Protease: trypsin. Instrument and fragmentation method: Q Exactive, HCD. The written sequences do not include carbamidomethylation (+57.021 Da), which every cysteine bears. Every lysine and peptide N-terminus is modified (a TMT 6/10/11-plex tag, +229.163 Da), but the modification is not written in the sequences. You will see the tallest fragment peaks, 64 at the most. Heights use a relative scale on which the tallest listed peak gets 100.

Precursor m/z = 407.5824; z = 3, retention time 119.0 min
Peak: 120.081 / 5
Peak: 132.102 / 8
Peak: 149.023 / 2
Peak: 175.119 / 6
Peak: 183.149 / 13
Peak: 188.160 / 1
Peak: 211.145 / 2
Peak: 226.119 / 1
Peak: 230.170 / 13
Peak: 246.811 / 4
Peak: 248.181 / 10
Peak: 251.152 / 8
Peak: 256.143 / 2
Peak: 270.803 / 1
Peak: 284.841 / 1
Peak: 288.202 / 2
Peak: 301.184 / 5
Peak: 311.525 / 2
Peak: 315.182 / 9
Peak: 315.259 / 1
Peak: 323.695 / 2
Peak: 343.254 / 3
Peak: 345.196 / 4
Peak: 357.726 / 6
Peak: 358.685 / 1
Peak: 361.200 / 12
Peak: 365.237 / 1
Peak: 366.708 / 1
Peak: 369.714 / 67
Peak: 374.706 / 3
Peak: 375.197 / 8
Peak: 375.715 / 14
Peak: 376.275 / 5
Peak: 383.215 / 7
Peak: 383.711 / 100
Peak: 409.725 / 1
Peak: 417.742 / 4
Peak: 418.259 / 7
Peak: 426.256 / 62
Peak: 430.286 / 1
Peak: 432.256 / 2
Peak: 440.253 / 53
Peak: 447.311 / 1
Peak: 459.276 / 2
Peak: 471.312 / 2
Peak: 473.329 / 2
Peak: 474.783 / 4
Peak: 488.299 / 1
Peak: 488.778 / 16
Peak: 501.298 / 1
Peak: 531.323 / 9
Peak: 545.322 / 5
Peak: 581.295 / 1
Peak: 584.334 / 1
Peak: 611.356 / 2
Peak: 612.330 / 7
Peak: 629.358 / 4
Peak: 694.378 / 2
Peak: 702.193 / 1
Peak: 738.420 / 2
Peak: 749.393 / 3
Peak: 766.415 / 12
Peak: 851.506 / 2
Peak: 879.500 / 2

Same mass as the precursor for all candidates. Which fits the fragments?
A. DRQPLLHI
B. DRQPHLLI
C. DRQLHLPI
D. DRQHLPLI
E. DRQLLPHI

D; DRQHLPLI. Matched fragment ions of the b and y series: 7 for A, 8 for B, 9 for C, 12 for D and 7 for E.

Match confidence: very strong, 99%
Fragment annotation: 383.711 b4^2 | 440.253 b5^2 | 488.778 b6^2 | 183.149 internal LP-28 | 230.170 cleaved tag | 766.415 b4 | 315.182 b3^2 | 132.102 y1 | 251.152 b2^2 | 375.197 b4-17^2 | 612.330 b3-17 | 545.322 b7^2 | 629.358 b3 | 345.196 b1 | 374.706 b4-18^2 | 749.393 b4-17 | 738.420 a4 | 851.506 a5 | 211.145 internal LP | 879.500 b5 | 501.298 b2